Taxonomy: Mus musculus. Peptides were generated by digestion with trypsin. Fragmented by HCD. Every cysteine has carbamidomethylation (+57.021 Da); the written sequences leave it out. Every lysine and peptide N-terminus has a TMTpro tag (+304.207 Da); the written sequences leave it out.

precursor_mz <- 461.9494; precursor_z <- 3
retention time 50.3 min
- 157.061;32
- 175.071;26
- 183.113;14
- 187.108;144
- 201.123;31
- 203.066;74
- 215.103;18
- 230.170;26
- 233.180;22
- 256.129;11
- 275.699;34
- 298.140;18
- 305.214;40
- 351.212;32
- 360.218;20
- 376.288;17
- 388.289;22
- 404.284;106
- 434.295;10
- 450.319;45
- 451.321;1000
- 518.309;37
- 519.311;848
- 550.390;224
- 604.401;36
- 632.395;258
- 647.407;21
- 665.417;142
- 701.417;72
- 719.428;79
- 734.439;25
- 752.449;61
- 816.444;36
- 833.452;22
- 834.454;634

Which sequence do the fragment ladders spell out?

The neutral mass calculated from the precursor m/z 461.9494 and charge 3+ is 1382.826 Da.

y series, read from the C-terminus, starting from water plus a proton (19.018):
y1 451.321: +432.303 = K(+304.21)
y2 550.390: +99.069 = V
y3 665.417: +115.027 = D
y4 752.449: +87.032 = S
Remainder from the last y ion to MH+: 631.38 = a stretch that the mass alone does not identify

Series: b; read from: N-terminus; start: a proton (1.007):
b1 404.284: +403.277 = V with the terminal +304.21
b2 519.311: +115.027 = D
b3 632.395: +113.084 = L/I
b4 719.428: +87.033 = S
b5 834.454: +115.026 = D
How far from the last b ion to MH+ minus water? 531.37 = a gap that fits K(+304.21) + V (order open)

matched_peptide = VDISDVK; calculated_mass = 1382.827 Da. The masses do not tell L from I, so that choice is not read from the ladders.

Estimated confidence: 99%
Matched peaks:
y1: 451.321
b2: 519.311
b5: 834.454
b3: 632.395
y2: 550.390
int. DV-CO: 187.108
y3: 665.417
b1: 404.284
b4: 719.428
int. SD: 203.066
b4-H2O: 701.417
y4: 752.449
cleaved tag: 305.214
b5-H2O: 816.444
a3: 604.401
y2²⁺: 275.699
int. IS: 201.123
int. SD-CO: 175.071
y4-H2O: 734.439
y3-H2O: 647.407
int. DV: 215.103
a1: 376.288
int. IS-H2O: 183.113
y1-NH3: 434.295